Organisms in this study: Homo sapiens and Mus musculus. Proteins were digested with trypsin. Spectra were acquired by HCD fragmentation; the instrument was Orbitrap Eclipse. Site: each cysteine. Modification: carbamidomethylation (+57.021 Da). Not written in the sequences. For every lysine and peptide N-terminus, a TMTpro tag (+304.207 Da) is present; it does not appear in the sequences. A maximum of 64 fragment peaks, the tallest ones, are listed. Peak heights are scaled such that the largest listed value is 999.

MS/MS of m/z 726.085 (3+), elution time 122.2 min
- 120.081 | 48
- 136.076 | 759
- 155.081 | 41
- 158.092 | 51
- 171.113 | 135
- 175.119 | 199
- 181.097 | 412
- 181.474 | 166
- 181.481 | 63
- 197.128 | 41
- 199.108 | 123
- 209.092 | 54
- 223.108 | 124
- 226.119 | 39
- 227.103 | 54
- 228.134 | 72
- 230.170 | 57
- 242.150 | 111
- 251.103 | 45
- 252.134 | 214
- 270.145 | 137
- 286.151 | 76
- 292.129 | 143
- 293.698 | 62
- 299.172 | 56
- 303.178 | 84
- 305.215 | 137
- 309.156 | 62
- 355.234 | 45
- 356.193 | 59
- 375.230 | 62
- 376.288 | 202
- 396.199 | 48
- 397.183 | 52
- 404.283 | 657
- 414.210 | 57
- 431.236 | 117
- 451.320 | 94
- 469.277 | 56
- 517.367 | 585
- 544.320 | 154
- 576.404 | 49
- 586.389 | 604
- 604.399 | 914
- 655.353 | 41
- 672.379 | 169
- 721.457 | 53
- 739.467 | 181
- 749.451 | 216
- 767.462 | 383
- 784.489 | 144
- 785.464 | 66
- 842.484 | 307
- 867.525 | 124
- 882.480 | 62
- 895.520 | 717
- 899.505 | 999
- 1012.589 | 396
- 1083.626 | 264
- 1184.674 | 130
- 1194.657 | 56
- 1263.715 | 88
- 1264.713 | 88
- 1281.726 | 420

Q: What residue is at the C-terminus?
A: R (arginine).

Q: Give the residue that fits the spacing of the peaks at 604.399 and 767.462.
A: Gap of 163.063 observed, consistent with residue mass 163.063 for tyrosine (Y).

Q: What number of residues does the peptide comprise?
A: Length: 17 residues.

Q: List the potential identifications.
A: VISYQPTALGGLQLQQR
Confidence in the match: firm, 99%

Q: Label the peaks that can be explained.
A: 136.076 imm Y, 158.092 y1-NH3, 171.113 LG internal, 175.119 y1, 181.097 PT-H2O internal, 199.108 PT internal, 223.108 SY-CO internal, 226.119 QP internal, 228.134 LGG internal, 242.150 LQ internal, 251.103 SY internal, 252.134 PTA-H2O internal, 270.145 PTA internal, 286.151 y2-NH3, 292.129 YQ internal, 299.172 GLQ internal, 303.178 y2, 305.215 intact tag, 355.234 LQL internal, 356.193 GGLQ internal, 376.288 a1, 404.283 b1, 414.210 y3-NH3, 431.236 y3, 517.367 b2, 544.320 y4, 576.404 a3, 586.389 b3-H2O, 604.399 b3, 655.353 y5-NH3, 672.379 y5, 739.467 a4, 749.451 b4-H2O, 767.462 b4, 785.464 y6, 842.484 y7, 867.525 a5, 882.480 y8-NH3, 895.520 b5, 899.505 y8, 1012.589 y9, 1083.626 y10, 1184.674 y11, 1263.715 y12-H2O, 1264.713 y12-H2O isotope, 1281.726 y12

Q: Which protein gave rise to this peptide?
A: Tenascin-R (TNR, Q92752, Homo sapiens), residues 356 to 372 (not unique: other genes encoding it, 1).

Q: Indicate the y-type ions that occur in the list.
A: y1, y2, y3, y4, y5, y6, y7, y8, y9, y10, y11 and y12.